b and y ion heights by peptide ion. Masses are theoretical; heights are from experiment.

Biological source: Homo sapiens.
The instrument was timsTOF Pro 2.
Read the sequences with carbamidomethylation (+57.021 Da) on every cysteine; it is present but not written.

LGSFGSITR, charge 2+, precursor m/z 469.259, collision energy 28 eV
824.43 : 62 y8
767.40 : 30 y7
680.37 : 47 y6
662.35 : 25 b7
533.30 : 100 y5
476.28 : 35 y4
389.25 : 35 y3

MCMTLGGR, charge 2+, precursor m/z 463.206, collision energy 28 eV
794.36 : 24 y7
634.33 : 100 y6
503.29 : 57 y5
402.25 : 27 y4
292.08 : 6 b2
289.16 : 29 y3

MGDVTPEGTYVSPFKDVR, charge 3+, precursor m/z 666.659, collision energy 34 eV
1494.76 : 18 y13
1211.64 : 15 y10
1110.59 : 39 y9
947.53 : 32 y8
933.97 : 17 y17^2+
848.46 : 79 y7
847.94 : 53 y15^2+
798.41 : 55 y14^2+
761.43 : 17 y6
747.88 : 53 y13^2+
699.36 : 18 y12^2+
634.84 : 92 y11^2+
606.32 : 32 y10^2+
504.21 : 100 b5
424.73 : 98 y7^2+
403.16 : 64 b4
389.21 : 15 y3
304.10 : 39 b3
274.19 : 79 y2

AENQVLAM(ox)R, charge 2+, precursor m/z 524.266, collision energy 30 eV
976.49 : 54 y8
847.45 : 33 y7
733.40 : 25 y6
605.34 : 55 y5
542.26 : 53 b5
506.28 : 33 y4
443.19 : 40 b4
393.19 : 64 y3
322.15 : 12 y2
201.09 : 100 b2

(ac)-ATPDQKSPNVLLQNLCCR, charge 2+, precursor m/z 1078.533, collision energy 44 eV
1386.70 : 86 y11
1306.70 : 18 b12
1080.53 : 100 b10
981.46 : 18 b9
963.45 : 54 y7
850.37 : 52 y6
770.37 : 89 b7
722.31 : 88 y5
608.26 : 46 y4

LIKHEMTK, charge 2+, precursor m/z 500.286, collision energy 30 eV
886.48 : 14 y7
773.40 : 87 y6
645.30 : 64 y5
621.37 : 100 b5
508.24 : 16 y4

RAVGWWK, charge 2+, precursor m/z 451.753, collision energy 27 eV
756.39 : 24 b6
746.40 : 34 y6
576.29 : 20 y4
570.31 : 100 b5
384.24 : 43 b4
333.19 : 34 y2
327.21 : 62 b3

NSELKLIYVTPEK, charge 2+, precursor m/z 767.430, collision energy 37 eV
1387.75 : 100 b12
1203.73 : 71 y10
1161.65 : 17 b10
1090.65 : 31 y9
1060.60 : 33 b9
961.54 : 32 b8
849.47 : 15 y7
798.47 : 67 b7
736.39 : 31 y6
685.39 : 68 b6
573.32 : 49 y5
572.30 : 61 b5
474.26 : 54 y4
444.21 : 94 b4
373.21 : 69 y3
331.12 : 64 b3